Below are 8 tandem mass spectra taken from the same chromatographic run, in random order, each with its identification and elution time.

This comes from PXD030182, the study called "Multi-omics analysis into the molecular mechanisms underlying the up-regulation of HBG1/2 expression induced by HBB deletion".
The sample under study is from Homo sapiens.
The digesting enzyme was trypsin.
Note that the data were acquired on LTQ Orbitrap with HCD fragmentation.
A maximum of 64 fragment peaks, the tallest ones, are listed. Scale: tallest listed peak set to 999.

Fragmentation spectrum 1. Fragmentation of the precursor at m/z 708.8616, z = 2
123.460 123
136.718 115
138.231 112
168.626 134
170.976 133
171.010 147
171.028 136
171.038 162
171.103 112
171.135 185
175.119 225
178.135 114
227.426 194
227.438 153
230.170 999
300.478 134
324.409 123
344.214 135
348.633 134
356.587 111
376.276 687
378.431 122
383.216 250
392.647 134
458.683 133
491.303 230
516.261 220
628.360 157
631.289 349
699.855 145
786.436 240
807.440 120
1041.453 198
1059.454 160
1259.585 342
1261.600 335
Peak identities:
ion	m/z
y1 +K(+229.16)	376.276
y2 +D	491.303
y3 +H	628.360
y5 +GT	786.436
b1 +(+229.16)-N	344.214
b3 +GD	516.261
b4 +D	631.289
b8	1041.453
precursor-H2O++	699.855
cleaved tag	230.170
Candidates:
  (+229.16)-NGDDGTHDK(+229.16), probability 99%
Eluted at 17.7 min

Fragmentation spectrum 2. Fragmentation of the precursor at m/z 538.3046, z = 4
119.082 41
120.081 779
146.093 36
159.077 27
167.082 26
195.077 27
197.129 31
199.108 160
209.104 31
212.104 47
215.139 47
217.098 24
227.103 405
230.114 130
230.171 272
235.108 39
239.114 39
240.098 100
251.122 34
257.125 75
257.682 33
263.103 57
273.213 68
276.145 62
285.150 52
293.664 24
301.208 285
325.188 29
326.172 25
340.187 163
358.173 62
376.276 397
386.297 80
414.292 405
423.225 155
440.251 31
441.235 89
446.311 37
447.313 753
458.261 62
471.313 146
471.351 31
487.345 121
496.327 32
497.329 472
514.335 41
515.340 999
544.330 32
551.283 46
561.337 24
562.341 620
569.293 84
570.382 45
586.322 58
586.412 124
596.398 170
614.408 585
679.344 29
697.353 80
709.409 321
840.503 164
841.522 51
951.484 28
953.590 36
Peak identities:
ion	m/z
y1 +K(+229.16)	376.276
y2 +A	447.313
y3 +D	562.341
y4 +F	709.409
b1 +(+229.16)-A	301.208
b2 +L	414.292
b3 +T	515.340
b4 +V	614.408
b6 +PE	840.503
b7 +L	953.590
y3-H2O	544.330
y6-NH3	951.484
b3-H2O	497.329
b4-H2O	596.398
a1	273.213
a2	386.297
a3	487.345
a4	586.412
internal VP	197.129
internal PE-CO	199.108
internal TQ-H2O	212.104
internal LT	215.139
internal PE	227.103
internal TQ	230.114
internal FD-CO	235.108
internal QQ	257.125
internal FD	263.103
internal VPE	326.172
internal PEL	340.187
internal TQQ	358.173
internal PELT	441.235
internal PELTQ	569.293
internal PELTQQ	697.353
imm. F	120.081
cleaved tag	230.171
Candidates:
  (+229.16)-ALTVPELTQQMFDAK(+229.16), probability 99%
Eluted at 113.7 min

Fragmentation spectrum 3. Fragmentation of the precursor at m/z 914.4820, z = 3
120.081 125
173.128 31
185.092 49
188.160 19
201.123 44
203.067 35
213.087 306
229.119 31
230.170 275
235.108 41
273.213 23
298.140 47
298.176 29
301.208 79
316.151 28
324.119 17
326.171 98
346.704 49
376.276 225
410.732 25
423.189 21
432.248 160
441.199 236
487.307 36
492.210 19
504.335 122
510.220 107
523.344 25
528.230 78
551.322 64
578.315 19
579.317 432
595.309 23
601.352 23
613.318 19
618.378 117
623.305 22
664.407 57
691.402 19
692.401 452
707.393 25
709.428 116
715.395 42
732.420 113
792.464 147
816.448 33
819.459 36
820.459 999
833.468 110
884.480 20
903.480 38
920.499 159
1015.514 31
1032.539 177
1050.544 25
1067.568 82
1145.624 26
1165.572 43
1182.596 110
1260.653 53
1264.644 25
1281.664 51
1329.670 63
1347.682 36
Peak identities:
ion	m/z
y1 +K(+229.16)	376.276
y2 +Q	504.335
y3 +N	618.378
y4 +N	732.420
y5 +T	833.468
y6 +S	920.499
y7 +F	1067.568
y8 +D	1182.596
y9 +V	1281.664
b1 +(+229.16)-A	301.208
b2 +M	432.248
b3 +F	579.317
b4 +L	692.401
b5 +Q	820.459
b7 +PD	1032.539
b8 +L	1145.624
b9 +D	1260.653
b10 +S	1347.682
y2-NH3	487.307
y3-NH3	601.352
y4-NH3	715.395
y5-NH3	816.448
y6-NH3	903.480
y7-NH3	1050.544
y8-NH3	1165.572
y9-NH3	1264.644
b7-NH3	1015.514
b10-H2O	1329.670
a1	273.213
a3	551.322
a4	664.407
a5	792.464
internal SL-CO	173.128
internal PD-CO	185.092
internal SL	201.123
internal DS	203.067
internal PD	213.087
internal DL	229.119
internal FS	235.108
internal LDS-H2O	298.140
internal LDS	316.151
internal PDL	326.171
internal PDLD	441.199
internal PDLDS	528.230
imm. F	120.081
cleaved tag	230.170
Candidates:
  (+229.16)-AMFLQPDLDSLVDFSTNNQK(+229.16), probability 99%
Eluted at 116.5 min

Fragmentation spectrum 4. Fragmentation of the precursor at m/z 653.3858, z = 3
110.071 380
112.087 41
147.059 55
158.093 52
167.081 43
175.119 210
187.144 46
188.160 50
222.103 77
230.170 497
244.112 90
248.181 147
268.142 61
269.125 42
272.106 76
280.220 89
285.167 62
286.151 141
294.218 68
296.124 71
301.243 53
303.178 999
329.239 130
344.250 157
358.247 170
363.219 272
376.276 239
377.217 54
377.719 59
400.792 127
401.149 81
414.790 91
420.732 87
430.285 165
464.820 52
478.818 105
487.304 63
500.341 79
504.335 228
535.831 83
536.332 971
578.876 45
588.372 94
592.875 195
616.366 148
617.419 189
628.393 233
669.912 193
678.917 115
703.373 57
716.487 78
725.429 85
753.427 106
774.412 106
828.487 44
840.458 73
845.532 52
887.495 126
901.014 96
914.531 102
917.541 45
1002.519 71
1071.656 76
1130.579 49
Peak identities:
ion	m/z
y1 +R	175.119
y2 +Q	303.178
y6	703.373
y7 +A	774.412
y8 +I	887.495
y9 +D	1002.519
y10 +Q	1130.579
b1++ +(+229.16)-K(+229.16)	294.218
b2++ +Q	358.247
b3++ +L	414.790
b4++ +Q	478.818
b5 +D	1071.656
b5++	536.332
b6++ +I	592.875
b7++ +A	628.393
b8++ +T	678.917
b11++ +LAD	828.487
y1-NH3	158.093
y2-H2O	285.167
y2-NH3	286.151
b8-H2O++	669.912
imm. R-NH3	112.087
cleaved tag	230.170
Candidates:
  (+229.16)-K(+229.16)QLQDIATLADQR, probability 99%
Eluted at 78.2 min

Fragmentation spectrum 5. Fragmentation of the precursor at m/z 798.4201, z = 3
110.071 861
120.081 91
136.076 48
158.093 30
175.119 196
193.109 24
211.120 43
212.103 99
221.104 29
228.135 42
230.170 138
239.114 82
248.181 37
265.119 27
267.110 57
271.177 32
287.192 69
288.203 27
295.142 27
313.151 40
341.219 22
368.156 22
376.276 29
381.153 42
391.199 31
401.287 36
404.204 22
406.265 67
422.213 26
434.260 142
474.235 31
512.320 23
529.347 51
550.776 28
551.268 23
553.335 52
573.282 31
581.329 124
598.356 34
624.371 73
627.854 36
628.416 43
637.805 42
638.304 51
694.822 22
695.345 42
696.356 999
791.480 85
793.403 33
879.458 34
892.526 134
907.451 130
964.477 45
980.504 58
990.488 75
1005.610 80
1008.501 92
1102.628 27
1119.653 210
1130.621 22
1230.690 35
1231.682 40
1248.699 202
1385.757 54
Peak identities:
ion	m/z
y1 +R	175.119
y2 +L	288.203
y3 +L	401.287
y4 +Q	529.347
y5 +V	628.416
y6 +Y	791.480
y7 +T	892.526
y8 +L	1005.610
y9 +N	1119.653
y10 +E	1248.699
y11 +H	1385.757
y16++	980.504
b1 +(+229.16)-G	287.192
b2 +F	434.260
b3 +F	581.329
b4 +D	696.356
b5 +P	793.403
b6 +N	907.451
b7 +T	1008.501
b8++ +H	573.282
b9++ +E	637.805
b10++ +N	694.822
y1-NH3	158.093
y2-NH3	271.177
y4-NH3	512.320
y9-NH3	1102.628
y10-H2O	1230.690
b7-H2O	990.488
a2	406.265
a3	553.335
a6	879.458
internal TH-CO	211.120
internal PN	212.103
internal TH-H2O	221.104
internal NL	228.135
internal TH	239.114
internal TY	265.119
internal HE	267.110
internal FF	295.142
internal PNT	313.151
internal VQL	341.219
internal THE	368.156
internal HEN	381.153
internal YVQ	391.199
imm. H	110.071
imm. F	120.081
imm. Y	136.076
cleaved tag	230.170
b9++ isotope	638.304
Candidates:
  (+229.16)-GFFDPNTHENLTYVQLLR, probability 99%
Eluted at 106.1 min

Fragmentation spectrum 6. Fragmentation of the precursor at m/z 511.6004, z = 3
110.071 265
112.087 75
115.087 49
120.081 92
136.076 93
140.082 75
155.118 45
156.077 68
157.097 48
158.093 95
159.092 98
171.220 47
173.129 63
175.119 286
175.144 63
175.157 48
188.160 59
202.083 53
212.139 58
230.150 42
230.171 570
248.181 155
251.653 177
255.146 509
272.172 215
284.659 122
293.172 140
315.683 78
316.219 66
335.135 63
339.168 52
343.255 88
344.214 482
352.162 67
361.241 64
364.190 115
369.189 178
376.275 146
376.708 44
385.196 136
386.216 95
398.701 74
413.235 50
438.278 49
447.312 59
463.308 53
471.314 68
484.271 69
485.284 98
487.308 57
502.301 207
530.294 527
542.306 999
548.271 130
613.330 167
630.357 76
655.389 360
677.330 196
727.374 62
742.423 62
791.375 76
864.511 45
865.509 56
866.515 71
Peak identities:
ion	m/z
y1 +R	175.119
y2 +P	272.172
y3 +N	386.216
y4 +V	485.284
y5 +G	542.306
y6 +L	655.389
y7 +S	742.423
b1 +(+229.16)-N	344.214
b2 +W	530.294
b3 +M(+15.99)	677.330
b4 +N	791.375
y1-NH3	158.093
y2-NH3	255.146
y3-NH3	369.189
b3-CH4SO	613.330
b4-CH4SO	727.374
a1	316.219
a2	502.301
internal GV	157.097
internal NS	202.083
imm. R-NH3	112.087
imm. W	159.092
cleaved tag	230.171
Candidates:
  (+229.16)-NWM(+15.99)NSLGVNPR, probability 99%
Eluted at 67.2 min

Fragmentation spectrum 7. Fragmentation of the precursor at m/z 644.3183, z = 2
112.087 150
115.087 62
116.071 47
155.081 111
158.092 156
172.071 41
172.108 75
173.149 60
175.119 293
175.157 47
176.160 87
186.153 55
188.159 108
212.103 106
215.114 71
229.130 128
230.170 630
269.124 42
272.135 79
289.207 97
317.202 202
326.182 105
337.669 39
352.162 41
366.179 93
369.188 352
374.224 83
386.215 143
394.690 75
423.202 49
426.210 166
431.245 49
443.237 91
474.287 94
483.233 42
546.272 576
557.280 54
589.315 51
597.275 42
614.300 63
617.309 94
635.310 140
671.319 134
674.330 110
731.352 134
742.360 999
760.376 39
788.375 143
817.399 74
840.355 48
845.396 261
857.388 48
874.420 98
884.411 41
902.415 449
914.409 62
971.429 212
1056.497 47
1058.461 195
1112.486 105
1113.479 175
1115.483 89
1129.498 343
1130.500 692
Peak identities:
ion	m/z
y1 +R	175.119
y4 +PGG	386.215
y5 +G	443.237
y7 +GG	557.280
y8 +G	614.300
y9 +G	671.319
y10 +A	742.360
y11 +D	857.388
y12 +G	914.409
y13 +G	971.429
b1 +(+229.16)-S	317.202
b2 +G	374.224
b3 +G	431.245
b4 +D	546.272
b5 +A	617.309
b6 +G	674.330
b7 +G	731.352
b8 +G	788.375
b9 +G	845.396
b10 +G	902.415
b12 +PG	1056.497
y1-NH3	158.092
y2-NH3	215.114
y3-NH3	272.135
y4-NH3	369.188
y5-NH3	426.210
y6-NH3	483.233
y8-NH3	597.275
y11-NH3	840.355
b10-H2O	884.411
a1	289.207
a5	589.315
a8	760.376
a9	817.399
a10	874.420
precursor-H2O++	635.310
internal GP	155.081
internal GGG	172.071
internal GGP	212.103
internal GGGP	269.124
imm. R-NH3	112.087
cleaved tag	230.170
Candidates:
  (+229.16)-SGGDAGGGGGPGGR, probability 99%
Eluted at 14.6 min

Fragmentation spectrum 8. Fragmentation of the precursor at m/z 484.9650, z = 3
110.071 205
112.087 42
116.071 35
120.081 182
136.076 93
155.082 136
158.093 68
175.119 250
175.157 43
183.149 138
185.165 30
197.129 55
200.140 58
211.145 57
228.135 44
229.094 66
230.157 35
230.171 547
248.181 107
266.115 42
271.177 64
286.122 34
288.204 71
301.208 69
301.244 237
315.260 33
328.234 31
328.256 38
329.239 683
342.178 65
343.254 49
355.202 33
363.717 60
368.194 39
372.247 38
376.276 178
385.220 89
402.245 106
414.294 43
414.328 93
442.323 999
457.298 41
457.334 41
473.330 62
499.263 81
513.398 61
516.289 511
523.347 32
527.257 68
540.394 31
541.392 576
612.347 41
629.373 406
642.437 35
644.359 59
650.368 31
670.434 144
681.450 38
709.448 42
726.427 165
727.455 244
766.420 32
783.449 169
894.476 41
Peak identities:
ion	m/z
y1 +R	175.119
y2 +L	288.204
y3 +N	402.245
y4 +N	516.289
y5 +L	629.373
y6 +P	726.427
y6++	363.717
y7 +G	783.449
b1 +(+229.16)-V	329.239
b2 +L	442.323
b3 +V	541.392
b4 +E	670.434
b5 +G	727.455
y1-NH3	158.093
y2-NH3	271.177
y3-NH3	385.220
y4-NH3	499.263
y5-NH3	612.347
y6-NH3++	355.202
y7-NH3	766.420
y8-H2O	894.476
b5-H2O	709.448
a1	301.244
a2	414.328
a3	513.398
a4	642.437
internal GP	155.082
internal PL-CO	183.149
internal LN-CO	200.140
internal PL	211.145
internal LN	228.135
internal NN	229.094
internal LNN	342.178
imm. R-NH3	112.087
cleaved tag	230.171
Candidates:
  (+229.16)-VLVEGPLNNLR, probability 99%
Eluted at 90.4 min